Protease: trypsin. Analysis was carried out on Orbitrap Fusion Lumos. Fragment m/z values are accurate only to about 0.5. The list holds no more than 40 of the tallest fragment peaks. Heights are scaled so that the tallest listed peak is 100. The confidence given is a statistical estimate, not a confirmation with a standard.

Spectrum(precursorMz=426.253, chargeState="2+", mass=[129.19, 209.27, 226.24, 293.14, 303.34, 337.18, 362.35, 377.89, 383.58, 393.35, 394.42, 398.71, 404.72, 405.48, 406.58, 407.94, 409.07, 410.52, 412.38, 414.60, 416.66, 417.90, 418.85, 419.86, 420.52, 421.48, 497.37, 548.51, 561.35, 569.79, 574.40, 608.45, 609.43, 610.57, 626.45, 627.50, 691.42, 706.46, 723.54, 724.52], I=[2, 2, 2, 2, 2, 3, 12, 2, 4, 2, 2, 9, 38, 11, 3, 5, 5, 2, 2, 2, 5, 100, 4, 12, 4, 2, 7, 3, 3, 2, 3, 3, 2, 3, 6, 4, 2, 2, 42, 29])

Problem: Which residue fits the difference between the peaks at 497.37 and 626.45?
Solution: The observed gap, 129.08, agrees with the residue mass of glutamate (E), 129.04.

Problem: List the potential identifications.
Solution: KPEPVGPK
Chance of being right: 0.95
Could also be: none found

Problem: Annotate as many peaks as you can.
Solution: 337.18 b3-H2O, 362.35 y7 2+, 497.37 y5, 626.45 y6, 706.46 y7-NH3, 723.54 y7

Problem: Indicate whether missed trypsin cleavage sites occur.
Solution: Count: 0.

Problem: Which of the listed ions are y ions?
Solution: y5, y6 and y7.

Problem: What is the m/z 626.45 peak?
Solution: mz=626.45; ion=y6; description=the last 6 residues (EPVGPK), charge 1+

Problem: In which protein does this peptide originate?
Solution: Photosystem I reaction center subunit IV (SELMODRAFT_49753, D8S8J0), residues 10 to 17.